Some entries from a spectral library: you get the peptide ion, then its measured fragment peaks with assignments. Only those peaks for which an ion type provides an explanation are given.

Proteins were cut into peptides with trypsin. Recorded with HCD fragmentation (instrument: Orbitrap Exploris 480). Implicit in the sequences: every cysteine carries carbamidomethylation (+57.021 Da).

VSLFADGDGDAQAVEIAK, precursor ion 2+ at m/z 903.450
101.071 85 imm. Q
120.081 349 imm. F
129.102 148 y1-H2O+
130.087 60 y1-NH3+
147.113 145 y1+
169.098 62 b2-H2O+
187.108 150 b2+
200.103 105 int(AQ)
201.125 109 y2-NH3+
218.150 244 y2+
219.112 85 int(FA)
233.165 154 int(LF-CO)
261.161 142 int(LF)
282.181 833 b3-H2O+
300.192 228 b3+
331.234 123 y3+
334.138 87 int(FAD)
348.193 167 int(SLF)
447.261 87 b4+
460.275 271 y4+
490.304 82 a5+
518.301 95 b5+
559.349 132 y5+
630.386 224 y6+
633.329 63 b6+
745.350 54 y15-NH3++
753.870 90 y15++
758.443 75 y7+
829.485 269 y8+
894.444 65 parent-H2O++
944.515 127 y9+
1001.523 267 y10+
1116.560 241 y11+
1173.570 778 y12+
1288.600 925 y13+
1359.640 999 y14+
1506.702 342 y15+
Estimated probability: 99%

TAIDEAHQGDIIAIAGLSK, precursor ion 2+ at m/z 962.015
110.071 88 imm. H
129.102 167 y1-H2O+
145.098 85 a2+
147.113 176 y1+
173.092 208 b2+
216.135 111 y2-H2O+
234.145 688 y2+
313.188 77 int(AIAG)
347.229 125 y3+
401.204 115 b4+
404.250 595 y4+
475.287 999 y5+
530.244 122 b5+
576.271 96 b11++
588.372 372 y6+
601.282 185 b6+
632.810 96 b12++
659.412 432 y7+
661.874 243 y13++
668.332 263 b13++
697.392 96 y14++
710.342 183 a7+
738.343 422 b7+
761.923 146 y15++
772.502 167 y8+
819.428 200 y16++
866.398 534 b8+
875.974 151 y17++
885.584 185 y9+
923.424 82 b9+
953.506 324 parent-NH3++
1038.446 268 b10+
1057.626 691 y11+
1151.533 421 b11+
1168.657 130 y12-NH3+
1185.684 522 y12+
1264.617 366 b12+
1322.747 608 y13+
1335.653 550 b13+
1393.792 225 y14+
1448.735 404 b14+
1519.778 207 b15+
1576.813 137 b16+
1637.849 84 y16+
1689.879 131 b17+
1690.891 157 b17+ isotope
Estimated probability: 99%